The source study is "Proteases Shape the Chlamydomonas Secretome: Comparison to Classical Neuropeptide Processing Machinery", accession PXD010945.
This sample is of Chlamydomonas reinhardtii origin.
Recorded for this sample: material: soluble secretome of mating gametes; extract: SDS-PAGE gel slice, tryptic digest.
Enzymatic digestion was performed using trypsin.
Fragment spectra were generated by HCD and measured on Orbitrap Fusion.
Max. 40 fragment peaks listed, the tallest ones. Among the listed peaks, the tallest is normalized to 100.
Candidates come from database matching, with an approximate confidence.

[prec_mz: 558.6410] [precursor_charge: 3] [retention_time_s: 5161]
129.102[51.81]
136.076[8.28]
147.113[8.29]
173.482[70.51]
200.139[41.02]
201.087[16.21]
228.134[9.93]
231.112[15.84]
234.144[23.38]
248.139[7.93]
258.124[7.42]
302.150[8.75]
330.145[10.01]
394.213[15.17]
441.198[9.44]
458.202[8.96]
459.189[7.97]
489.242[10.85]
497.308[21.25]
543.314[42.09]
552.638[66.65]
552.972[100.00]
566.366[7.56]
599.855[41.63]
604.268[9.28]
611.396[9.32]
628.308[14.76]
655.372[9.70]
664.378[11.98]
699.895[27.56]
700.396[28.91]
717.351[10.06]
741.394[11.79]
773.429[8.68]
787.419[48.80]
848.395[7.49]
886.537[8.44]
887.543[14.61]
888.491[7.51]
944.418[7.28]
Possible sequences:
* QFAELGLKPEDVISK (confidence 0.99)
Molecular formula: C76H124N18O24; Calculated mass: 1672.9036 Da; Protein match: Protein TIC 40, chloroplastic (CHLRE_12g508000v5, A0A2K3D2S0); Protein positions: 340-354; Precursor neutral mass: 1672.901 Da; Residues whose order the peaks leave open: G6-K8, P9-I13
Fragment assignments: y1-H2O (129.102), y1 (147.113), int. AE (201.087), y2 (234.144), a2 (248.139), b2-H2O (258.124), b3-NH3 (330.145), y7++ (394.213), int. PEDV (441.198), b4-H2O (458.202), b4-NH3 (459.189), y10++ (543.314), p-H2O+++ (552.638), p-H2O+++ isotope (552.972), y11++ (599.855), b6-H2O (628.308), y12-H2O++ (655.372), y12++ (664.378), y13++ (699.895), y13++ isotope (700.396), b7-H2O (741.394), y14++ (773.429), y7 (787.419)
Probable co-eluting peptide: AKPIGVMQMLDQGER, 3+, precursor 558.29. Ions: b2 (200.139), y4 (489.242), b6 (566.366), y5 (604.268), y6 (717.351), y7 (848.395)